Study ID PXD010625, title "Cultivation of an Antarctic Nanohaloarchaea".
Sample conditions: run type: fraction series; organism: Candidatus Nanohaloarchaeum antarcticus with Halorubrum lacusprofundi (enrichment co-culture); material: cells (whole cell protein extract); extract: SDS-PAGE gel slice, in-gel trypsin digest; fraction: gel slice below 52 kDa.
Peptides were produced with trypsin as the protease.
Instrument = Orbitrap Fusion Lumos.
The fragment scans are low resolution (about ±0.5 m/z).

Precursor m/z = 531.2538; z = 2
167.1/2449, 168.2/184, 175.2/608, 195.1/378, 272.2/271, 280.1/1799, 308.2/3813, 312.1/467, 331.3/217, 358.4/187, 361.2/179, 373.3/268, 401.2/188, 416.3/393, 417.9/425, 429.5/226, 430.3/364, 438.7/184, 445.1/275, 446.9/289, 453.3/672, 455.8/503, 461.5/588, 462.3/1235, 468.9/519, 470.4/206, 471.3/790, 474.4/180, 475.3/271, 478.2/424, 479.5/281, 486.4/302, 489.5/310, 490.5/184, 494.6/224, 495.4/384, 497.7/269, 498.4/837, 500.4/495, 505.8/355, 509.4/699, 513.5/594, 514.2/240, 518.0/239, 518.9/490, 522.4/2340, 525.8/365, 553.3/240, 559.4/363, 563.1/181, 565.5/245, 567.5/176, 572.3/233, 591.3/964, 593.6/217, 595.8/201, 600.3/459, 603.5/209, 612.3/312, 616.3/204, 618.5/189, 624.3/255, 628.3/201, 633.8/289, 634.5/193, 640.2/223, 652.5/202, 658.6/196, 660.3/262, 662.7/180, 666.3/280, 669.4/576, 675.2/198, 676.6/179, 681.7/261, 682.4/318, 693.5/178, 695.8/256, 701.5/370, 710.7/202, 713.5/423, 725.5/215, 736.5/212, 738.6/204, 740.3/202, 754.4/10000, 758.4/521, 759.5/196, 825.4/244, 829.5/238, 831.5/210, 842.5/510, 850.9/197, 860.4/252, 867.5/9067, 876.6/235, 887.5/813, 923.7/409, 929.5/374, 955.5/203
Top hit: H[Carbamidomethyl]LYETGER
Reliability: likely, 75%
Also possible: [Carbamidomethyl]-HLYETGER (long shot, 15%)
Peak labels (first sequence): a(1) = 167.1 | y(1) = 175.2 | a(2) = 280.1 | b(2) = 308.2 | y(3) = 361.2 | b(3)-H2O = 453.3 | y(4) = 462.3 | b(3) = 471.3 | precursor-H2O^2+ = 522.4 | y(5) = 591.3 | b(4) = 600.3 | b(6)-H2O = 740.3 | y(6) = 754.4 | b(6) = 758.4 | b(6) iso1 = 759.5 | y(7) = 867.5 | b(7) = 887.5